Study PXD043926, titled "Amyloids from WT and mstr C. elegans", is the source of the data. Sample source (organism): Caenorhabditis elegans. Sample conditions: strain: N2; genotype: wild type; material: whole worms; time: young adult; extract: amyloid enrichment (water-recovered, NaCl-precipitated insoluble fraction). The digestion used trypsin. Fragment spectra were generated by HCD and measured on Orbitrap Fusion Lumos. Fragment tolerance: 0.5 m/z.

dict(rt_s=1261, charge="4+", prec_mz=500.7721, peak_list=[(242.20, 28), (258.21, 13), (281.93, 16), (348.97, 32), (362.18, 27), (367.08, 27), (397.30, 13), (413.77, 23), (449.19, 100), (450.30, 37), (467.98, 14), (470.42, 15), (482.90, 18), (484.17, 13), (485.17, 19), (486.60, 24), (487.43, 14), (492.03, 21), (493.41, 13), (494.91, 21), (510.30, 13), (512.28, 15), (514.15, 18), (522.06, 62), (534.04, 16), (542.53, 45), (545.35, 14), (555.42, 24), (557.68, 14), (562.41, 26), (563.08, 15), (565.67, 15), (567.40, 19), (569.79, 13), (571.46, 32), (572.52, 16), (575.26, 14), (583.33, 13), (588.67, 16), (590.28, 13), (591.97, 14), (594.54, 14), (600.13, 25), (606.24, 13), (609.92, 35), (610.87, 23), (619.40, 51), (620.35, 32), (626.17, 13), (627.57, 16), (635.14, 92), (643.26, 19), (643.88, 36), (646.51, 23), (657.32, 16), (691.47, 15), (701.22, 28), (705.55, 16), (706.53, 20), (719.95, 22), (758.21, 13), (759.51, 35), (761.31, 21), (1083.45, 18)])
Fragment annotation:
mz,ion
449.19,y4
635.14,b12 2+
619.40,y6
450.30,y4 isotope
362.18,y3
562.41,y5
719.95,b14 2+
534.04,b10 2+
588.67,y11 2+
691.47,b13 2+
545.35,y5-NH3
467.98,y9 2+
Suggested sequence: GKPLADDQKLSDLGLSSQK
Confidence in the match: very strong, 99%
Modifications: none
Elemental formula: C85H146N24O31
Calculated monoisotopic mass: 1999.0586 Da
Precursor mass error: +0.4 ppm
Bond coverage: 7 of 18
Protein match: Probable very-long-chain enoyl-CoA reductase art-1 (art-1, Q9N5Y2)
Organism: Caenorhabditis elegans
Measured neutral mass: 1999.059 Da
Stretches of unproven order: G1-Q8, K9-L10, S11-D12, S17-K19